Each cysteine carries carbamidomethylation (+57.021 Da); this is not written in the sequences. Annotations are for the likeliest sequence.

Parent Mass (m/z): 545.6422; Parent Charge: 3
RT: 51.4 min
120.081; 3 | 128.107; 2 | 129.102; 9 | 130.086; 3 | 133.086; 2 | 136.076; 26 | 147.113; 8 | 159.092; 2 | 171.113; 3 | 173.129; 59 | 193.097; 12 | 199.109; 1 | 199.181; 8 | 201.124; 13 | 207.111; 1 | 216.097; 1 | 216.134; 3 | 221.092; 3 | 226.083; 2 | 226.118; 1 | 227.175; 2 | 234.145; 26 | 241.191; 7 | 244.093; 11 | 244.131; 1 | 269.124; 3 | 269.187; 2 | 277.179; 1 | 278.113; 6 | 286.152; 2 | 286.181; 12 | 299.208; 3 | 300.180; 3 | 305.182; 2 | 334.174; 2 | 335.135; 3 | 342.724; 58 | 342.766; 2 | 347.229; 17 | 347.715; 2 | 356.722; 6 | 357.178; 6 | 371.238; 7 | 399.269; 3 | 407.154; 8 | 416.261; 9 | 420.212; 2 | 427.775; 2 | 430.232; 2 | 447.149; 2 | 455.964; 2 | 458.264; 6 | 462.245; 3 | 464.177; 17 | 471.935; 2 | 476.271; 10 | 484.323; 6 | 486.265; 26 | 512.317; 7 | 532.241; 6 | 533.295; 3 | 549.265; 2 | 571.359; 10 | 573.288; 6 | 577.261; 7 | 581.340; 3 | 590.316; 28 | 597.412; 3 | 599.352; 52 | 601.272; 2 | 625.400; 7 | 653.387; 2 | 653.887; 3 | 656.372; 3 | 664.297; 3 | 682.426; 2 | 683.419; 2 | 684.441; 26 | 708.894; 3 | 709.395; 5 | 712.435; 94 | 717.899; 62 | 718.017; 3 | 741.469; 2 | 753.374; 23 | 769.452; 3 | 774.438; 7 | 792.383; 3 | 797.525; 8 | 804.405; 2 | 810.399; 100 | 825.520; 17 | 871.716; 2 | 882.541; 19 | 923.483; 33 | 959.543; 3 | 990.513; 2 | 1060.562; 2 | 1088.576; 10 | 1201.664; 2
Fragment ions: 147.113: y1 +K, 234.145: y2 +S, 347.229: y3 +I, 476.271: y4 +E, 590.316: y5 +N, 753.374: y6 +Y, 810.399: y7 +G, 923.483: y8 +L, 462.245: y8^2, 717.899: y12^2, 774.438: y13^2 +L, 201.124: b2 +SL, 486.265: b4 +ER, 599.352: b5 +L, 300.180: b5^2, 712.435: b6 +L, 356.722: b6^2, 825.520: b7 +L, 882.541: b8 +G, 129.102: y1-H2O, 130.086: y1-NH3, 216.134: y2-H2O, 458.264: y4-H2O, 573.288: y5-NH3, 792.383: y7-H2O, 708.894: y12-H2O^2, 581.340: b5-H2O, 347.715: b6-H2O^2, 173.129: a2, 571.359: a5, 684.441: a6, 797.525: a7, 171.113: internal-LG, 193.097: internal-GY-CO, 199.181: internal-LL-CO, 216.097: internal-NE-CO, 221.092: internal-GY, 226.083: internal-NE-H2O, 227.175: internal-LL, 244.093: internal-NE, 278.113: internal-YN, 286.152: internal-ER, 334.174: internal-LGY, 335.135: internal-GYN, 357.178: internal-NEI, 407.154: internal-YNE, 464.177: internal-GYNE, 512.317: internal-LERL, 136.076: immonium Y
First choice: SLERLLLGYNEISK
Posterior probability: 0.99
Molecular formula: C73H123N19O23; Precursor mass error: +0.5 ppm; Explained intensity: 79%; From protein: Osteomodulin (OMD, Q99983); Organism: Homo sapiens; Neutral mass: 1633.905 Da; Residues the ladder does not order: E3-R4

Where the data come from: Sample origin: Homo sapiens. Proteins were digested with trypsin. For these spectra the fragmentation method was HCD.